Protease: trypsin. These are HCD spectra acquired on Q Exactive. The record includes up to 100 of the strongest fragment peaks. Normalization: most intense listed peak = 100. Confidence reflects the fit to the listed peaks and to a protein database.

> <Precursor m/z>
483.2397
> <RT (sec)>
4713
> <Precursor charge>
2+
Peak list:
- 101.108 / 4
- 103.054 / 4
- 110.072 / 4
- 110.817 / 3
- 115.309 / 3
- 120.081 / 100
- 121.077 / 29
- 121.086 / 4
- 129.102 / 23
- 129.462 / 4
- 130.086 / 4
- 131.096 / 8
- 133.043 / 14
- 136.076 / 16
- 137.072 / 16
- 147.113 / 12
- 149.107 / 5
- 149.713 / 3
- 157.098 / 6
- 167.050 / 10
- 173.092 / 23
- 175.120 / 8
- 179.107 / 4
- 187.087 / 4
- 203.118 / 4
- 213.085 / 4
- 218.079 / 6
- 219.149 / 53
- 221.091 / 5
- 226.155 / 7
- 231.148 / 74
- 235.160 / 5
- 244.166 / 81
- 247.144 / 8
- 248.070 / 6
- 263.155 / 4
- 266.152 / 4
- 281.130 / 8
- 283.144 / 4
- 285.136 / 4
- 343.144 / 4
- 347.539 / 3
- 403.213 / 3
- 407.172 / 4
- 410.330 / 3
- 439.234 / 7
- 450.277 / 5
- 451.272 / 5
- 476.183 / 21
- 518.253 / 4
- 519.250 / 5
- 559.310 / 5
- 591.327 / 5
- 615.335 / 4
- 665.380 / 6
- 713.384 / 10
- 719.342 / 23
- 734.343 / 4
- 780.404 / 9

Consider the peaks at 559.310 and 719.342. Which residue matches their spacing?
The gap equals 160.032 and corresponds to cysteine (C) with carbamidomethylation, which has a residue mass of 160.031.

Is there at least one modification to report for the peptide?
Yes - carbamidomethylation on C3.

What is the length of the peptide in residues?
8 residues in total.

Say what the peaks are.
120.081 -> immonium F; 244.166 -> y2; 219.149 -> a2; 129.102 -> y1-H2O; 719.342 -> y6; 476.183 -> C[Carbamidomethyl]SID internal; 133.043 -> immonium C(cam); 147.113 -> y1; 247.144 -> b2; 226.155 -> y2-H2O; 248.070 -> C[Carbamidomethyl]S internal; 559.310 -> y5; 130.086 -> y1-NH3; 213.085 -> DP internal; 407.172 -> b3; 101.108 -> immonium K; 121.086 -> immonium F isotope

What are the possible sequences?
1. FVC[Carbamidomethyl]SIDPK, highly likely